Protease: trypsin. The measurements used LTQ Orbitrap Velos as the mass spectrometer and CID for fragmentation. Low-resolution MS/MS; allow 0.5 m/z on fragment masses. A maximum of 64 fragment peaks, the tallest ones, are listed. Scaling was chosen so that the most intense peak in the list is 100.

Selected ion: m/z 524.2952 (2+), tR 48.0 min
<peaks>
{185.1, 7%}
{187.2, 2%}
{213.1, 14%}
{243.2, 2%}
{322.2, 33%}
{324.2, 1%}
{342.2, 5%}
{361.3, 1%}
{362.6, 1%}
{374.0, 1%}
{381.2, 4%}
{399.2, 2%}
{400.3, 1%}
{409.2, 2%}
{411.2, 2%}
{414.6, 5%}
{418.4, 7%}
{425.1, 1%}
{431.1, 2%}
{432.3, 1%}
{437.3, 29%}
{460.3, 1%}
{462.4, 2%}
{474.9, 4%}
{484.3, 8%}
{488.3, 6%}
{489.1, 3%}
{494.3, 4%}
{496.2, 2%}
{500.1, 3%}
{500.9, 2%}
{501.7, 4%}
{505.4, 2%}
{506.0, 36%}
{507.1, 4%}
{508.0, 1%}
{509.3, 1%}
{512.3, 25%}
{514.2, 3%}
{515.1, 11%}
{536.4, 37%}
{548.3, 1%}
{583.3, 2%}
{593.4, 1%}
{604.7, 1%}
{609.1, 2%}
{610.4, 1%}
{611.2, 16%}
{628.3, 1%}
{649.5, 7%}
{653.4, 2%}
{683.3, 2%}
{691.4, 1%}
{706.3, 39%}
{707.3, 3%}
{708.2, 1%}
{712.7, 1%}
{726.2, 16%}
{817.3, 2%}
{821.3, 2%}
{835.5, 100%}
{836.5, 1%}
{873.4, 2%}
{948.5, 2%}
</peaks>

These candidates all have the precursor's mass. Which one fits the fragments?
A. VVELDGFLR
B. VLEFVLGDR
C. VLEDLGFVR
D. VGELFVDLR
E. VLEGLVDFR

Best fit: E
b and y ions with a match: 4 for A, 10 for B, 8 for C, 5 for D and 16 for E.

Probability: 99%
Identified fragments: 322.2 y2, 437.3 y3, 536.4 y4, 649.5 y5, 706.3 y6, 835.5 y7, 418.4 y7^2, 474.9 y8^2, 213.1 b2, 342.2 b3, 512.3 b5, 611.2 b6, 726.2 b7, 817.3 y7-H2O, 381.2 b4-H2O, 494.3 b5-H2O, 185.1 a2, 484.3 a5, 583.3 a6, 515.1 p-H2O^2, 707.3 y6 isotope, 836.5 y7 isotope